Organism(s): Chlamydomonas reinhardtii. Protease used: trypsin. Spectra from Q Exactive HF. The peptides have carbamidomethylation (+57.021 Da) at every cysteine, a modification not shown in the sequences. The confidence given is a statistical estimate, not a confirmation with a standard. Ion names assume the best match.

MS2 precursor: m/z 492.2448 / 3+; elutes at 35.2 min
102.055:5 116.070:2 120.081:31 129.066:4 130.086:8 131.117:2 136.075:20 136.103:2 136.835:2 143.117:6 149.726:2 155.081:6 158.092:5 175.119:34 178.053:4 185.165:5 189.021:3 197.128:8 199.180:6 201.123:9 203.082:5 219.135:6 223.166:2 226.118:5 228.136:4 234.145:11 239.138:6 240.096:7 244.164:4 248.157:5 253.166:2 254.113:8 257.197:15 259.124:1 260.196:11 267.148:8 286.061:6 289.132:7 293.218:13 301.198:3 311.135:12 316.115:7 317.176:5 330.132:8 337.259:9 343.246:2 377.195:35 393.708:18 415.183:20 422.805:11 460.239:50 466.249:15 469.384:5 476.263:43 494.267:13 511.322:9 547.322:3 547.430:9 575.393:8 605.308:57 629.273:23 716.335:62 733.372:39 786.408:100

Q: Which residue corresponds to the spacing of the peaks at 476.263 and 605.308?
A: Delta = 129.045; match: glutamate (E) (residue mass 129.043).

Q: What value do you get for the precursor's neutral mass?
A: 1473.713 Da = 3 × (m/z − 1.00728).

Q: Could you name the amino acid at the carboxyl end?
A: Arginine (R)

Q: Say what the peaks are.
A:
716.335 y6-17
605.308 y5
476.263 y4
733.372 y6
377.195 y3
175.119 y1
629.273 b6
415.183 b4
330.132 internal-DVD
316.115 internal-AED
289.132 y2-17
143.117 a2
158.092 y1-17
102.055 imm E

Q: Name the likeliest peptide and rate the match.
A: VAEDVDLQEVAMR
Probability correct: 0.99
Other possibilities: -

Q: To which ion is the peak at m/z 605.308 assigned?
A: The annotation at m/z 605.308 is y5, which stands for the last 5 residues (EVAMR), charge 1+.

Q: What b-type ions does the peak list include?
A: b4 and b6.